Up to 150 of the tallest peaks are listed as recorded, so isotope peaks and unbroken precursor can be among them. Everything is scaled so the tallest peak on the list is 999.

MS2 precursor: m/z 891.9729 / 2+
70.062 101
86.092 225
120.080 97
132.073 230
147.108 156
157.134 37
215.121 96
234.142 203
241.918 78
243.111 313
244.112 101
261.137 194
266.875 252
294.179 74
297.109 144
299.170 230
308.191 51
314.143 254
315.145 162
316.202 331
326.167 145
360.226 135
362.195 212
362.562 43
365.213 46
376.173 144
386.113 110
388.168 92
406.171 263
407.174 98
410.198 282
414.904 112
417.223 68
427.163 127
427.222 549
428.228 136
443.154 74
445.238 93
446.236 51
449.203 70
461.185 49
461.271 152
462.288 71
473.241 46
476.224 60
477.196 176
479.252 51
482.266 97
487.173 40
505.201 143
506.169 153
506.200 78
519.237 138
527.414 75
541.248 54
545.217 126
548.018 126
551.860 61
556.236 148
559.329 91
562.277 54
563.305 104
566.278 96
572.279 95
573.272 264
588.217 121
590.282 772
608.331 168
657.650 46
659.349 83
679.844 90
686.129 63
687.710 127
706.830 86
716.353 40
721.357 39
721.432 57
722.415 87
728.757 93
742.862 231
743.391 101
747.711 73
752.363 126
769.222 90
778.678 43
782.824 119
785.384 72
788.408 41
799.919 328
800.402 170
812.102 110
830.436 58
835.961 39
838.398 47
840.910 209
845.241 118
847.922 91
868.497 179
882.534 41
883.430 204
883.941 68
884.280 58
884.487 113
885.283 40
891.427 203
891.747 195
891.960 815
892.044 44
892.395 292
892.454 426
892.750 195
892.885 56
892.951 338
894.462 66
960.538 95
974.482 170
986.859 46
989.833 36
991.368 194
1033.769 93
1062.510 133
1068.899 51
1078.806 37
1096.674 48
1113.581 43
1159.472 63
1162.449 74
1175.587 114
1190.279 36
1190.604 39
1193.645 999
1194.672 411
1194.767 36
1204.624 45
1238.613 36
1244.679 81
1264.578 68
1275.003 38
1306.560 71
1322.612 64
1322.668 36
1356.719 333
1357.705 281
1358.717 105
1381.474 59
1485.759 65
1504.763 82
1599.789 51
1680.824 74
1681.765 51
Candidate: IANQYPDLFIFVQSK
Confidence: 99%
Calculated mass: 1781.9352 Da | Mass error: -2.2 ppm | Share of listed intensity explained: 39% | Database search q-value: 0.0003 | Precursor neutral mass: 1781.931 Da | Order not shown by the fragments: I1-A2, P6-L8, S14-K15
Ions assigned: 70.062 P immonium, 120.080 F immonium, 157.134 a2, 234.142 y2, 299.170 b3, 314.143 ANQ internal, 326.167 PDL internal, 360.226 IFV internal, 362.195 y3, 406.171 NQY internal, 407.174 NQY internal 13C, 410.198 b4-NH3, 427.222 b4, 428.228 b4 13C, 461.271 y4, 572.279 b5-H2O, 573.272 b5-NH3, 590.282 b5, 608.331 y5, 721.432 y6, 799.919 y13^2, 868.497 y7, 891.960 precursor^2, 892.454 precursor^2 13C, 892.951 precursor^2 13C2, 1062.510 b9, 1175.587 b10, 1193.645 y10, 1322.668 b11, 1356.719 y11

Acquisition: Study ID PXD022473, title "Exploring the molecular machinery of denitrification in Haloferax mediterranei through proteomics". The sample comes from Haloferax mediterranei ATCC 33500. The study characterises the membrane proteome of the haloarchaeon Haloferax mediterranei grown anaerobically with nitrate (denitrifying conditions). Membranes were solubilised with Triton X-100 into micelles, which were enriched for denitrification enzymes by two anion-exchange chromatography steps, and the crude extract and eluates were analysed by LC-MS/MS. Recorded for this sample: strain: R-4 (ATCC 33500); material: membrane fraction (detergent micelles); genotype: wild type; treatment: anaerobic with 50 mM nitrate (denitrifying); time: 6 days anaerobic incubation; medium: 20% salt water with 0.5% yeast extract; extract: Triton X-100 solubilised membrane proteins; method: reversed-phase peptide LC, positive ESI QTOF, Auto MS/MS. The protein sample was treated with trypsin for digestion. Tandem mass spectra were obtained by CID.